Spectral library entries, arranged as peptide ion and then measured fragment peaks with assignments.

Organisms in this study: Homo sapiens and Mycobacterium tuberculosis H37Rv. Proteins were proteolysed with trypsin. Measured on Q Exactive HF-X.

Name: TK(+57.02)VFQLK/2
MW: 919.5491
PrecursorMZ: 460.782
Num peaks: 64
101.0710 19 immonium Q
102.0550 8
104.0530 11
110.0720 23
120.0810 42 immonium F
129.1020 91 y1-H2O
130.0860 43 y1-NH3
136.0760 25
141.1020 36
143.1180 8
147.1130 64 y1
169.0970 29
173.1280 11
175.1190 42
186.1240 35
187.1440 26
197.0920 6
197.1290 7
198.1240 23
201.1230 26
207.1130 7
214.1550 16
215.1390 9
221.1280 8
224.1390 11
225.1230 11
226.1180 6
229.1180 10
242.1500 18
244.1650 9
247.1440 7
252.1340 8
258.1440 10
260.1970 32 y2
261.1550 7
268.1650 6 y4++
270.1450 59 b2-NH3
271.1760 10
276.1350 16
287.1710 13 b2
313.1870 12
370.2450 9 y3-H2O
371.2280 12 y3-NH3
375.2030 29 int(VFQ)
379.2340 11
386.2390 21 b3
388.2550 11 y3
410.2570 28 y6++
438.2710 11
442.2760 7
443.2270 14
443.2640 6
519.7760 21
533.3100 8 b4
535.3240 42 y4
550.3350 10
606.3100 9
634.3920 100 y5
661.3070 7
661.3700 13 b5
695.3150 7
705.3530 17
719.3950 6
819.5080 6 y6
Assignment confidence: 90%

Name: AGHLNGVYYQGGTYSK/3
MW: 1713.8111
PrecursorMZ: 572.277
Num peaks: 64
101.0710 9 a2
102.0550 6
110.0710 12 immonium H
115.0870 6
116.0710 12
119.0490 4
120.0810 14
129.1020 31 y1-H2O
130.0860 13 y1-NH3
136.0750 100 immonium Y
143.0810 9
147.1120 20 y1
161.0920 10
171.0760 6
173.1280 4
175.1190 8
181.0970 5
189.0870 7
199.0710 6
201.1230 6
212.1030 4
215.1390 4
217.0100 4
233.0410 16
234.1440 9 y2
235.1070 3
243.0250 11
244.1650 8
258.1570 3
261.0360 45
266.1240 5 b3
273.0720 5
292.1280 4 int(YQ)
299.1380 7 int(YY-CO)
300.1190 4
302.6630 4
311.1760 7
327.1310 3 int(YY)
372.0670 4
397.2070 4 y3
415.0720 3
441.0880 9
459.0990 35
473.2530 7
508.2500 8
544.3270 14
550.2700 9 b6
554.3100 3
555.2720 4 y5
612.2970 27 y6
621.3450 6 a7
632.3130 3 b7-NH3
649.3400 20 b7
691.3510 7
723.3320 15 y7-NH3
740.3570 8 y7
763.8710 4
778.3810 4
784.4110 4 a8
812.4040 15 b8
903.4160 7 y8
941.4430 4
968.4520 5
1081.5310 3
Assignment confidence: 99%

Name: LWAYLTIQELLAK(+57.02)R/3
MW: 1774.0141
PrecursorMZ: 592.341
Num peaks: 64
101.0710 22 immonium Q
110.0710 8
113.1070 8
120.0810 41
129.1020 17
130.0650 11
130.0860 11
132.0800 15
136.0750 86 immonium Y
141.1020 100
147.1120 16
159.0910 25 immonium W
175.1190 19 y1
185.1640 9
187.0860 22
187.1440 13 int(LT-CO)
207.1120 26 int(AY-CO)
215.1380 17 int(LT)
227.1020 14
235.1070 35 int(AY)
235.1190 8
242.1490 9 int(IQ)
248.1600 10
249.1590 38 int(YL-CO)
258.1080 7 int(QE)
258.1230 10 int(WA)
261.1590 7
263.1380 12
269.1240 6
272.1750 51 a2
277.1540 29 int(YL)
300.1700 34 b2
340.1860 7
348.1900 14 int(AYL)
360.1910 9 int(YLT-H2O)
360.2330 7 y2
371.2060 8 b3
378.2020 7 int(YLT)
380.1720 6
390.2380 10
421.1850 7 int(WAY)
431.2290 23
431.2700 32 y3
448.7690 10 y7-H2O++
449.2380 10 int(AYLT)
508.3110 8
512.2860 7
514.3170 8 y8++
544.3110 8
544.3550 34 y4
564.8390 11 y9++
621.3800 13 y10++
625.3670 10
657.4380 31 y5
738.4420 10
770.4420 10
771.4460 12
786.4810 41 y6
870.5120 7
897.5120 15 y7-NH3
914.5400 76 y7
1027.6219 34 y8
1128.6689 47 y9
1241.7540 17 y10
Assignment confidence: 90%